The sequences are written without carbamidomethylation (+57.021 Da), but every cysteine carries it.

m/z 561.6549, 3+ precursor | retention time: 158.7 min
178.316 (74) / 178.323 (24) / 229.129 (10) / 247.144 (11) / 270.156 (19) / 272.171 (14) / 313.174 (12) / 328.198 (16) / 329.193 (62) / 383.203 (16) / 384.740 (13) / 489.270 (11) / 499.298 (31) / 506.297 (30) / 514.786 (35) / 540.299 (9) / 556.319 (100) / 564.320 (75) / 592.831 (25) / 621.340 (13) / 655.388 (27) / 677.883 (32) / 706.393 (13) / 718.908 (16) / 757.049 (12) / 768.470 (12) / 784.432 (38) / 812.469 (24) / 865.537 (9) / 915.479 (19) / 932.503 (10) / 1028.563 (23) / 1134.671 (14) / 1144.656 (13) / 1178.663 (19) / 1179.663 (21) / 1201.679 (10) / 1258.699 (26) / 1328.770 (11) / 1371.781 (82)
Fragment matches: 272.171 = y2, 329.193 = y3, 499.298 = y5, 556.319 = y6, 655.388 = y7, 328.198 = y7 2+, 768.470 = y8, 384.740 = y8 2+, 718.908 = y14 2+, 313.174 = z3, 540.299 = z6, 865.537 = z9, 1178.663 = z12, 784.432 = z15 2+, 247.144 = b2, 489.270 = b4, 915.479 = b8, 1028.563 = b9, 506.297 = c4, 932.503 = c8, 1144.656 = c10, 1201.679 = c11, 1258.699 = c12, 1371.781 = c13, 1179.663 = z12+H
Candidate: VFELDPTLLVGGLGPR
Estimated confidence: confident
Formula: C78H127N19O22
Matched intensity: 62%
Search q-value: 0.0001
Neutral mass: 1681.943 Da

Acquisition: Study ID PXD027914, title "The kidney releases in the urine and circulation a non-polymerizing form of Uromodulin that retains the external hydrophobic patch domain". The sample: organism: Homo sapiens; method: Orbitrap Fusion Lumos, trypsin digest, EThcD. Protease for the digest: trypsin. The fragmentation method was EThcD.